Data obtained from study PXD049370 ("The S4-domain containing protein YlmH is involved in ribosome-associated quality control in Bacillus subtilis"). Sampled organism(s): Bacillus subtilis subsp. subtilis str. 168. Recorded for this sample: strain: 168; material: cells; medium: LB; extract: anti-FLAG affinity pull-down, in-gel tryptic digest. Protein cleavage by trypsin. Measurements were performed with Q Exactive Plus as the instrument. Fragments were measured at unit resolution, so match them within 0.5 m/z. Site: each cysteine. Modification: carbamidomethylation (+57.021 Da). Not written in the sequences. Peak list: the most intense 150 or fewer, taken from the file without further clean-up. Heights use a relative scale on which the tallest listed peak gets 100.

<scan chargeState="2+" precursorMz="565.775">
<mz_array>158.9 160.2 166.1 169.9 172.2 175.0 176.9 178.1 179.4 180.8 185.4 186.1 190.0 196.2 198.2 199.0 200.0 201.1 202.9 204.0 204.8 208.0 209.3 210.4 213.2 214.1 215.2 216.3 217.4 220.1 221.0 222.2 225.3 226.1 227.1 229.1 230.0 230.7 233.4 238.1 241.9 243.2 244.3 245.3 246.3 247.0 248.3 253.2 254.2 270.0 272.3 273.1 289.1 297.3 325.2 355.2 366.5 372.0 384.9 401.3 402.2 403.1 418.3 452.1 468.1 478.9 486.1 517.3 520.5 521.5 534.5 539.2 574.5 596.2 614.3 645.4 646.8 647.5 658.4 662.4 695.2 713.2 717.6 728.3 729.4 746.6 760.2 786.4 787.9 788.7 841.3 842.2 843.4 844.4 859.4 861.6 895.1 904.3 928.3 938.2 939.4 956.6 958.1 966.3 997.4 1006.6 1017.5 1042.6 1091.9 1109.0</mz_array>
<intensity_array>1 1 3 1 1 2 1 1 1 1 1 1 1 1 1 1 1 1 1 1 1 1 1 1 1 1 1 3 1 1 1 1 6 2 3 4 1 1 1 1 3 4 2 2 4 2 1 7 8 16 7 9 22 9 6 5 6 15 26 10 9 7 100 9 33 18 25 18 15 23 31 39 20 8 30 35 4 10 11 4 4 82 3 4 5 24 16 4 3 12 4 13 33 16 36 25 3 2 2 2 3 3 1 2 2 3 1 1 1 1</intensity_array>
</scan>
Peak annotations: y1 +R = 175.0 | y2 +N = 289.1 | y3 +E = 418.3 | y4 +V = 517.3 | y5 +G = 574.5 | y6 +A = 645.4 | y7 +T = 746.6 | y8 +D = 861.6 | b3 +(fo)-GAL = 270.0 | b4 +D = 384.9 | b5 +T = 486.1 | b7 +AG = 614.3 | b8 +V = 713.2 | b9 +E = 842.2 | y3-NH3 = 401.3 | y7-H2O = 728.3 | y7-NH3 = 729.4 | b5-H2O = 468.1 | b6-H2O = 539.2 | b7-H2O = 596.2 | b10-NH3 = 939.4
Likeliest peptide: (fo)-GALDTAGVENR (0.90)
Modified residues: formylation on the N-terminus | Elemental formula: C45H75N15O19 | Explained intensity: 56% | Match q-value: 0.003 | Protein: Small ribosomal subunit protein uS12 (rpsL, P21472) | Protein positions: 113-123 | Precursor neutral mass: 1129.535 Da | Order not fixed by the main ion series: G1-L3